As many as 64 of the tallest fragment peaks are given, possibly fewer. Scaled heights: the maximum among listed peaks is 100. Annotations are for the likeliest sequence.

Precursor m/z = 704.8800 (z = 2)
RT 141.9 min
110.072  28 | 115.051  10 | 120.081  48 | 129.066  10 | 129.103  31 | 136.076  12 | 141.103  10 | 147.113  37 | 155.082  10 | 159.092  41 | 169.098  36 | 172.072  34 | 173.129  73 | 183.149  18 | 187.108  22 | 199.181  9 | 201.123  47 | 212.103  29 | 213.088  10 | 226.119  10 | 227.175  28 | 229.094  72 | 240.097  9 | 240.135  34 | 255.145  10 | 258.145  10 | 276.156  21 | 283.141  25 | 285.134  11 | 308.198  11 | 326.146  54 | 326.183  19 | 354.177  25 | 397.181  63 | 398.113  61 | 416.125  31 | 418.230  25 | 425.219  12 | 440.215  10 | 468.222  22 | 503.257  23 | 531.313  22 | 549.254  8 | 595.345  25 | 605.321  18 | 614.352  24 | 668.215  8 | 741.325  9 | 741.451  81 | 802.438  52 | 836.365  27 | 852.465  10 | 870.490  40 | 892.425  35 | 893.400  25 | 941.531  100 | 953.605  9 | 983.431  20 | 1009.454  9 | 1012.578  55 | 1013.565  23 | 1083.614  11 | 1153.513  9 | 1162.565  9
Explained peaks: 147.113 y1 +K | 276.156 y2 +E | 418.230 y4 +AA | 531.313 y5 +L | 741.451 y7 +PL | 870.490 y8 +E | 941.531 y9 +A | 1012.578 y10 +A | 1083.614 y11 +A | 115.051 b1 +[Carbamyl]-A | 172.072 b2 +G | 229.094 b3 +G | 326.146 b4 +P | 397.181 b5 +A | 468.222 b6 +A | 129.103 y1-H2O | 258.145 y2-H2O | 212.103 GGP internal | 226.119 GPA internal | 240.135 PAA internal | 283.141 GGPA internal | 440.215 PAAAE internal | 595.345 PLLAAE internal
Best match: [Carbamyl]-AGGPAAAEPLLAAEK
P(correct): 0.99
Mods: carbamylation on the N-terminus
Theoretical neutral mass: 1407.7358 Da
Precursor error: +6.8 ppm
Protein match: Vesicle transport protein SFT2C (SFT2D3, Q587I9)
Position in protein: 17-31
Stretches of unproven order: P9-L10

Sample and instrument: The specimen is from Homo sapiens. Sample conditions: strain: HEK293T; material: cells; method: Q Exactive, data-dependent MS/MS. Digestion: trypsin. Dissociation method: HCD.